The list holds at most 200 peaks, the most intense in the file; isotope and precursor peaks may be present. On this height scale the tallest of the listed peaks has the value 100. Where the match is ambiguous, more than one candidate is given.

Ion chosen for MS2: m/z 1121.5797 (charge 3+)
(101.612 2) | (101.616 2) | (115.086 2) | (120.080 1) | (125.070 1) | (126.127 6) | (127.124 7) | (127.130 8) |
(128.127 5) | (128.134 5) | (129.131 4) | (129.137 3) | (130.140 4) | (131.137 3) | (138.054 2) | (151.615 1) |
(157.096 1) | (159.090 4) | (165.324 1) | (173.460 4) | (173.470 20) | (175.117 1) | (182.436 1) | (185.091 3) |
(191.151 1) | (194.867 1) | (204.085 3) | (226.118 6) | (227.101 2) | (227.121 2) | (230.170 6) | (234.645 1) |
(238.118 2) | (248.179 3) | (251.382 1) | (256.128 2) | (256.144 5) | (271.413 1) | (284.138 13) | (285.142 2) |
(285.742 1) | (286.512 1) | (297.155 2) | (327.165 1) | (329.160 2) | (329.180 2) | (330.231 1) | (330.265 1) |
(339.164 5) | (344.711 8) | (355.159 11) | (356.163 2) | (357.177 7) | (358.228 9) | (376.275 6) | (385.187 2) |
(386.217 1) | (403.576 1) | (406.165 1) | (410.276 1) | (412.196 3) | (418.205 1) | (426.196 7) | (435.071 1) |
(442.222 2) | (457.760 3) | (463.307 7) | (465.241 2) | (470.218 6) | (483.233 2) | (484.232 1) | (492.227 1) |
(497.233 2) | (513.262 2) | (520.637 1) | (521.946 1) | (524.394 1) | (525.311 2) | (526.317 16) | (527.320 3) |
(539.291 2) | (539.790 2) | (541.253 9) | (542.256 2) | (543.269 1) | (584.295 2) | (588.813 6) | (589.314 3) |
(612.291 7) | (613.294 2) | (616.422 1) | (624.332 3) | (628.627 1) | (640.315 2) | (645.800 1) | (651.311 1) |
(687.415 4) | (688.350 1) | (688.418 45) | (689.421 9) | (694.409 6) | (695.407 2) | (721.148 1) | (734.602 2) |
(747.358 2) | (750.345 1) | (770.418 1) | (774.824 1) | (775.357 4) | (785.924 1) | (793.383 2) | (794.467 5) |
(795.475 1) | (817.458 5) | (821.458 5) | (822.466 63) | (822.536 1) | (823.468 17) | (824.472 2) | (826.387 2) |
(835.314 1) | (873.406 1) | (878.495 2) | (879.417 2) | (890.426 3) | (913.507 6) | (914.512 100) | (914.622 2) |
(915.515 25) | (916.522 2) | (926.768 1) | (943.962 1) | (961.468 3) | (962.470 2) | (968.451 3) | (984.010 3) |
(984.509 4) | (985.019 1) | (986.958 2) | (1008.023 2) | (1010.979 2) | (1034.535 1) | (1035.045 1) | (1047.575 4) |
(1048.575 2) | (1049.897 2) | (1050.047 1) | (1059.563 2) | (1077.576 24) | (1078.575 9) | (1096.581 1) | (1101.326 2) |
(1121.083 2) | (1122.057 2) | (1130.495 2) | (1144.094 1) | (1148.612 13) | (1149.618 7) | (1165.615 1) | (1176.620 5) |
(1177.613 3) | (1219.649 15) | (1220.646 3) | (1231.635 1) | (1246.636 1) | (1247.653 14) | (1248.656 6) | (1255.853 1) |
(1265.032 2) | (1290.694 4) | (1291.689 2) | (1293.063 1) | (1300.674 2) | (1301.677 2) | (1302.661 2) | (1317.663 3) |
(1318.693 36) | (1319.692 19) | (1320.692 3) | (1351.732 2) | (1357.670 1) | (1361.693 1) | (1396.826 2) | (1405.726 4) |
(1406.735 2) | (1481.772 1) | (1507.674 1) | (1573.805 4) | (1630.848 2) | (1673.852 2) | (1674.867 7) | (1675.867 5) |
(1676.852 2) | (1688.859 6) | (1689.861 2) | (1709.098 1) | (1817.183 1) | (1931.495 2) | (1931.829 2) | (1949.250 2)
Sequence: (+229.16)-QPAPAQPQEAAPSATPWWAAYPEPQSK(+229.16) (0.99)
Modifications: a TMT 6/10/11-plex tag on the N-terminus and a TMT 6/10/11-plex tag on K27
Formula: C149[13C]8H230N36[15N]2O44
Monoisotopic mass: 3361.7137 Da
Precursor error: +1.1 ppm
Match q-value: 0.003
Species: Chaetomium thermophilum
Observed mass: 3361.717 Da
Ions assigned: 376.275 = y1+ +K(+229.16), 463.307 = y2+ +S, 688.418 = y4+ +PQ, 344.711 = y4++, 817.458 = y5+ +E, 914.512 = y6+ +P, 457.760 = y6++, 1077.576 = y7+ +Y, 539.291 = y7++, 1148.612 = y8+ +A, 1219.649 = y9+ +A, 1405.726 = y10+ +W, 1688.859 = y12+ +PW, 358.228 = b1+ +(+229.16)-Q, 526.317 = b3+ +PA, 694.409 = b5+ +PA, 822.466 = b6+ +Q, 1047.575 = b8+ +PQ, 1176.620 = b9+ +E, 1247.653 = b10+ +A, 1318.693 = b11+ +A, 1573.805 = b14+ +PSA, 1674.867 = b15+ +T, 1059.563 = y7-H2O+, 1300.674 = b11-H2O+, 1301.677 = b11-NH3+, 330.231 = a1+, 794.467 = a6+, 1290.694 = a11+, 157.096 = int PS-CO, 185.091 = int PS, 226.118 = int QP, 227.101 = int PE, 238.118 = int APS-H2O, 256.128 = int APS, 256.144 = int PW-CO, 284.138 = int PW, 297.155 = int PAQ, 327.165 = int AAPS, 329.160 = int WAA, 355.159 = int PQE, 357.177 = int PSAT, 385.187 = int TPW, 426.196 = int PQEA, 465.241 = int PAPAQ, 470.218 = int PWW, 492.227 = int WAAY, 497.233 = int PQEAA, 541.253 = int PWWA, 612.291 = int PWWAA, 651.311 = int PAQPQE, 775.357 = int PWWAAY, 159.090 = immonium W, 230.170 = tag ion, 126.127 = reporter ion, 127.124 = reporter ion, 127.130 = reporter ion, 128.127 = reporter ion, 128.134 = reporter ion, 129.131 = reporter ion, 129.137 = reporter ion, 130.140 = reporter ion, 131.137 = reporter ion, 227.121 = int QP iso1, 285.142 = int PW iso1, 356.163 = int PQE iso1, 527.320 = b3+ iso1, 539.790 = y7++ iso1, 542.256 = int PWWA iso1, 613.294 = int PWWAA iso1, 689.421 = y4+ iso1, 695.407 = b5+ iso1, 795.475 = a6+ iso1, 823.468 = b6+ iso1, 824.472 = b6+ iso2, 915.515 = y6+ iso1, 916.522 = y6+ iso2, 1048.575 = b8+ iso1, 1078.575 = y7+ iso1, 1149.618 = y8+ iso1, 1220.646 = y9+ iso1, 1248.656 = b10+ iso1, 1291.689 = a11+ iso1, 1319.692 = b11+ iso1, 1320.692 = b11+ iso2, 1406.735 = y10+ iso1, 1675.867 = b15+ iso1, 1689.861 = y12+ iso1

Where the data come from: The biological source of the sample is Thermochaetoides thermophila. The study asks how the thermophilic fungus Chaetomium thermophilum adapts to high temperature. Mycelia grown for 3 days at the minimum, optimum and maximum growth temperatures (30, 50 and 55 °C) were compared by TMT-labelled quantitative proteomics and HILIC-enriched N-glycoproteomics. The sample: strain: CGMCC 3.17990; material: mycelium; medium: CCM medium; time: 3 days growth; temperature: 30, 50 and 55 °C mixed in one TMT set; fraction: 4. The peptides come from proteins digested with trypsin. MS/MS on Q Exactive Plus, fragmentation by HCD.